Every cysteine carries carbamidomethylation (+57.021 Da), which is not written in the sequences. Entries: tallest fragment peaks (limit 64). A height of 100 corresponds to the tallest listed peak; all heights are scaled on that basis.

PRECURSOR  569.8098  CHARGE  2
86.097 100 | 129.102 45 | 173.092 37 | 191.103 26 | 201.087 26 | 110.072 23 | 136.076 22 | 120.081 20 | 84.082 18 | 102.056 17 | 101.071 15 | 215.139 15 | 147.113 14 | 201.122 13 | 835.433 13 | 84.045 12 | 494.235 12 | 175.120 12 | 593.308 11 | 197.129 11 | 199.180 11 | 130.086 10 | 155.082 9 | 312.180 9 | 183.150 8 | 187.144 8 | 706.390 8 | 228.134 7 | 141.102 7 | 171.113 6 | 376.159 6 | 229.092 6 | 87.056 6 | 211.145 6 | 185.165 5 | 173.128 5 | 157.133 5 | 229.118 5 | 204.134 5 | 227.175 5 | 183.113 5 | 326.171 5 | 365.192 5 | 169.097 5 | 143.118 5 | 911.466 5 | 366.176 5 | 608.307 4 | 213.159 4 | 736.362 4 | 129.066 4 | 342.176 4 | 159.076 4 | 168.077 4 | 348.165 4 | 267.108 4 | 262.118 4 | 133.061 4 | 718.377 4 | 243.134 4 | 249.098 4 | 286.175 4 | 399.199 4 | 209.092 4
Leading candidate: VQHEVIELTA
Estimated probability: 0.99
Lower-ranked matches: -
PTMs: none
Chemical formula: C50H83N13O17
Calculated monoisotopic mass: 1137.6030 Da
Error: +1.8 ppm
Backbone bonds with an ion: 7 of 9
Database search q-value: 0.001
From protein: Paramyosin (unc-15, P10567)
Position in protein: 151-160
Specificity: one end was not made by the enzyme
Matched peaks: 191.103: y2, 228.134: b2, 365.192: b3, 494.235: b4, 593.308: b5, 706.390: b6, 835.433: b7, 173.092: y2-H2O, 286.175: y3-H2O, 348.165: b3-NH3, 366.176: int HEV, 84.045: immonium E-H2O, 86.097: immonium L/I, 101.071: immonium Q, 102.056: immonium E, 110.072: immonium H

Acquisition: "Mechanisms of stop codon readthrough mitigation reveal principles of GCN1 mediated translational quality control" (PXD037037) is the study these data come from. Organisms in this study: Caenorhabditis elegans and Homo sapiens. Digestion of the proteins employed trypsin. Instrument used: Q Exactive HF. Fragmentation used: HCD.